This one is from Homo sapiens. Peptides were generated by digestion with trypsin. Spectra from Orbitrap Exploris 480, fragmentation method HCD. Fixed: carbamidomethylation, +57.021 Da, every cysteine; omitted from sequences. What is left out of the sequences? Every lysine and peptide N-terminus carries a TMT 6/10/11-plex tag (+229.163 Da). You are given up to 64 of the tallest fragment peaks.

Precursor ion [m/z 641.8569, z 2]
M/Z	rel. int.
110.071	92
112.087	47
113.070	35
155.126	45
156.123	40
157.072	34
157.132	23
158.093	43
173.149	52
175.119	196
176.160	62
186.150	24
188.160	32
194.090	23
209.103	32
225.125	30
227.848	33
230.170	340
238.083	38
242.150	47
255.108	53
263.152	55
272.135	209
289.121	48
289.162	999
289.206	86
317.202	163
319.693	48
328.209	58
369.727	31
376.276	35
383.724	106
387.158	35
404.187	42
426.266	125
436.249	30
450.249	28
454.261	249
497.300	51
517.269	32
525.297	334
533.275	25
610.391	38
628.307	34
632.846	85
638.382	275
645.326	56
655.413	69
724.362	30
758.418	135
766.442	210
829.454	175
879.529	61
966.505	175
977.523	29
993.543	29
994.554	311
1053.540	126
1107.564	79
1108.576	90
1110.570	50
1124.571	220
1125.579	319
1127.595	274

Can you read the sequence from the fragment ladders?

With m/z 641.8569 and charge 2+, the precursor has a neutral mass of 1281.699 Da.

Series: y; read from: C-terminus; start: water plus a proton (19.018):
y1 175.119: +156.101 = R
y2 289.162: +114.043 = N
y3 404.187: +115.025 = possibly D
y4 517.269: +113.082 = L/I
y5 645.326: +128.057 = Q
y6 758.418: +113.092 = L/I
y7 829.454: +71.036 = A
y8 966.505: +137.051 = H
The gap from the last y ion to the whole peptide (MH+) is 316.20, which corresponds to S with the terminal +229.16

b-ion ladder, read starting at the N-terminus, from a single proton (1.007):
b1 317.202: +316.195 = S with the terminal +229.16
b2 454.261: +137.059 = H
b3 525.297: +71.036 = A
b4 638.382: +113.085 = L/I
b5 766.442: +128.060 = Q
b6 879.529: +113.087 = L/I
b7 994.554: +115.025 = possibly D
Step from the last b ion to MH+ less water: 270.14 = a gap that could be N + R

The steps fix SHALQL<115.025>NR, where a mass stands for residues that they leave open. L = Leu or Ile.

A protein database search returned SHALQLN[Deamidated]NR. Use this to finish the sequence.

- N[Deamidated]: calculated 115.027, observed 115.025
Its calculated mass is 1281.699 Da, and the precursor gives 1281.699.

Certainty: 0.99
Peak annotations:
ion	m/z
y(2)	289.162
tag ion	230.170
b(3)	525.297
b(7)	994.554
b(4)	638.382
b(2)	454.261
b(5)	766.442
y(2)-NH3	272.135
y(1)	175.119
y(7)	829.454
y(8)	966.505
b(1)	317.202
y(6)	758.418
a(2)	426.266
b(5)(2+)	383.724
H immonium	110.071
b(8)	1108.576
a(1)	289.206
p-H2O(2+)	632.846
b(6)	879.529
y(5)	645.326
a(3)	497.300
b(4)(2+)	319.693
R-NH3 immonium	112.087
internal-LQ	242.150
y(1)-NH3	158.093
y(3)	404.187
a(4)	610.391
y(3)-NH3	387.158
y(5)-NH3	628.307
internal-HA	209.103
y(4)	517.269
b(2)-H2O	436.249
b(7)-NH3	977.523
internal-HALQ	450.249